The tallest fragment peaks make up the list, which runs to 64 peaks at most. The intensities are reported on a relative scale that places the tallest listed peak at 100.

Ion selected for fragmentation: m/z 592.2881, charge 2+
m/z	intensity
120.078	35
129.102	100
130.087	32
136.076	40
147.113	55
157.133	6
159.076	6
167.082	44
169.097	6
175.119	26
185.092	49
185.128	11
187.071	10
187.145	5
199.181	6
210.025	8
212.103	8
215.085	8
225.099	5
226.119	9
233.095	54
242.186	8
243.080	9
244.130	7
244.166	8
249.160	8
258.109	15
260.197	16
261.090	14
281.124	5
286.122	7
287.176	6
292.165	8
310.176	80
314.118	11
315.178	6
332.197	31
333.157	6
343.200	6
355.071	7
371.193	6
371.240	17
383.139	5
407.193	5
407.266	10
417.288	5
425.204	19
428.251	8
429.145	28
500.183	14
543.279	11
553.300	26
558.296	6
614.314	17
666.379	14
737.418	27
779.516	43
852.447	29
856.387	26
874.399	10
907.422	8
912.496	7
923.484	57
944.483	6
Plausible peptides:
#1 EMADAIKDYK (high, 99%)
PTMs: none
Elemental formula: C51H82N12O18S
Precursor error: +2.2 ppm
Cleavages seen: 8 of 9
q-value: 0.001
From protein: Ammonium transporter (MELA_01474, A0A564ZKM4)
Location: 49-58
Precursor neutral mass: 1182.562 Da
Ions assigned: 129.102 y1-H2O | 130.087 y1-NH3 | 136.076 imm. Y | 147.113 y1 | 157.133 internal AI-CO | 159.076 internal AD-CO | 185.128 internal AI | 187.071 internal AD | 233.095 a2 | 242.186 internal IK | 243.080 b2-H2O | 244.130 internal KD | 258.109 internal ADA | 261.090 b2 | 292.165 y2-H2O | 310.176 y2 | 314.118 b3-H2O | 371.193 internal ADAI | 407.193 y3-H2O | 425.204 y3 | 428.251 internal DAIK | 429.145 b4-H2O | 500.183 b5-H2O | 553.300 y4 | 666.379 y5 | 737.418 y6 | 852.447 y7 | 856.387 b8-H2O | 874.399 b8 | 923.484 y8

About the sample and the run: The sample is from Candidatus Methylomirabilis lanthanidiphila. The sample: material: enriched S-layer patches from bioreactor enrichment culture; medium: nitrite mineral medium with methane; extract: S-layer enrichment (SDS boiling, ultracentrifugation). The protease used was trypsin. Instrument for these spectra: Q Exactive.